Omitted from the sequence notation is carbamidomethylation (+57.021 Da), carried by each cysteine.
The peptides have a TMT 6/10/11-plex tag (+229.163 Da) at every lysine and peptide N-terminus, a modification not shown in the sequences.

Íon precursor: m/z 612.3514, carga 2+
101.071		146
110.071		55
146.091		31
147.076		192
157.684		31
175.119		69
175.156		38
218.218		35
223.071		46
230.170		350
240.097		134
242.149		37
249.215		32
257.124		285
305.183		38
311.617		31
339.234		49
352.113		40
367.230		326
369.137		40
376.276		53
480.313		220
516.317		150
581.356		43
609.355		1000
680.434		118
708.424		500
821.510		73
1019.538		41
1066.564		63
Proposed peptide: HLEVLQQQ, probability 99%
Modified residues: only the fixed ones
Elemental formula: C51[13C]4H91N14[15N]O16
Calculated mass: 1222.6873 Da
Error: +0.8 ppm
Explained intensity: 80%
Cleavages seen: 6 of 7
Order taken from the database: none
Explained peaks:
* 147.076 = y1
* 367.230 = b1
* 480.313 = b2
* 609.355 = b3
* 708.424 = b4
* 821.510 = b5
* 257.124 = y2-H2O
* 339.234 = a1
* 581.356 = a3
* 680.434 = a4
* 242.149 = int LQ
* 101.071 = imm Q
* 110.071 = imm H
* 230.170 = cleaved tag

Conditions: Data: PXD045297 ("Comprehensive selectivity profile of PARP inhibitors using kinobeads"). The sample material stems from Homo sapiens. Recorded for this sample: material: lysate mix of HEK293, K-562, HepG2 cells and placenta; method: kinobeads pull-down, TMT labelled. For digestion, trypsin was used.